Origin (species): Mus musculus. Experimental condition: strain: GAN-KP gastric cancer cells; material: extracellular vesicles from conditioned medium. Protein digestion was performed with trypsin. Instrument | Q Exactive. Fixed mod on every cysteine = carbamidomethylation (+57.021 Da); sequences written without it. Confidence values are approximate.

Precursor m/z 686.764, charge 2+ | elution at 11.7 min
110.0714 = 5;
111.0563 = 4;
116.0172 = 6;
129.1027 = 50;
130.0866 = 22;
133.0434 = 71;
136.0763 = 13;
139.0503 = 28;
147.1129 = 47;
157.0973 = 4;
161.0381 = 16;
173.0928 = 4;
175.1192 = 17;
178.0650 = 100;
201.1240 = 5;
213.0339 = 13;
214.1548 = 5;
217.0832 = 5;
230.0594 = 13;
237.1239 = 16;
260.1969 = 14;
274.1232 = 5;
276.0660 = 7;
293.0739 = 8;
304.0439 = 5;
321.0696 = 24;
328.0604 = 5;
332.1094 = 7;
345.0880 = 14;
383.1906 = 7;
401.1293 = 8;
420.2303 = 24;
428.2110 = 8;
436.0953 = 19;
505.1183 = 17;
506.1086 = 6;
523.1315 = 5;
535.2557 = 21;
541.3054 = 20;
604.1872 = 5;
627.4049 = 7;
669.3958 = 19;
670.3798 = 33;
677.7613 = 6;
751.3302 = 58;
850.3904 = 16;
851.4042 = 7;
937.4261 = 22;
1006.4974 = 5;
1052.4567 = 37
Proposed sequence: CCDSVSEDCIK
Estimated probability: 99%
Modified residues: only the fixed ones
Chemical formula: C51H85N15O23S3
Cleavages seen: 8 of 10
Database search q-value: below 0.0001
Source protein: Vitamin D-binding protein (GC, Q3MHN5)
Location: 265-275
Organism: Bos taurus
Observed mass: 1371.513 Da
Fragment assignments:
129.1027  y1-H2O
130.0866  y1-NH3
133.0434  a1
147.1129  y1
217.0832  SE internal
260.1969  y2
274.1232  CI internal
276.0660  CD internal
293.0739  a2
321.0696  b2
332.1094  SED internal
420.2303  y3
436.0953  b3
505.1183  b4-H2O
523.1315  b4
535.2557  y4
604.1872  b5-H2O
677.7613  parent-H2O++
751.3302  y6
850.3904  y7
937.4261  y8
1052.4567  y9